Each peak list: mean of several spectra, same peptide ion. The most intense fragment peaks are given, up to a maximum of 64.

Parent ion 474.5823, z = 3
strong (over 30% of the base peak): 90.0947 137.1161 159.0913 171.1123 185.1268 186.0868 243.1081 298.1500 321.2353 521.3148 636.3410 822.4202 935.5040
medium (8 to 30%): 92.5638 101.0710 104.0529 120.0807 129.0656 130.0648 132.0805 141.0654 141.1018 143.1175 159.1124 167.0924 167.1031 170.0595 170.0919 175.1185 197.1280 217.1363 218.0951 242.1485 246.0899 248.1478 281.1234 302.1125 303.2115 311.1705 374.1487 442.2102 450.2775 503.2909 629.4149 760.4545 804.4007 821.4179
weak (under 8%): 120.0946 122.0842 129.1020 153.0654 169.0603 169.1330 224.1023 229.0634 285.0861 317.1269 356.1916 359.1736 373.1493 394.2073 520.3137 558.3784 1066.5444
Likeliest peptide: IGANMIWDAEK[Label:13C(6)15N(2)]R[Label:13C(6)15N(4)] (99%)
Modifications: a heavy SILAC label on K11 and a heavy SILAC label on R12
Matched intensity: 63%
Protein: Cysteine synthase A (cysK, P0ABK5)
Position in protein: 45-56
Protein's organism: Escherichia coli
Peak identities:
ion	m/z
y_6+	822.4202
y_1+	185.1268
y_4+	521.3148
internal GAN	243.1081
y_2+	321.2353
imm(W)	159.0913
y_5+	636.3410
internal AN	186.0868
b_2+	171.1123
y_7+	935.5040
imm(M)	104.0529
internal GA	129.0656
internal GA-CO	101.0710
internal NM-CO	218.0951
internal GANM	374.1487
internal NM	246.0899
b_3+	242.1485
a_2+	143.1175
internal WD	302.1125
y_3+	450.2775
b_4+	356.1916
y_8+	1066.5444
internal NMI	359.1736
internal WDA	373.1493
internal ANM	317.1269

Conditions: Taxonomy: Escherichia coli. Which fragmentation method? HCD.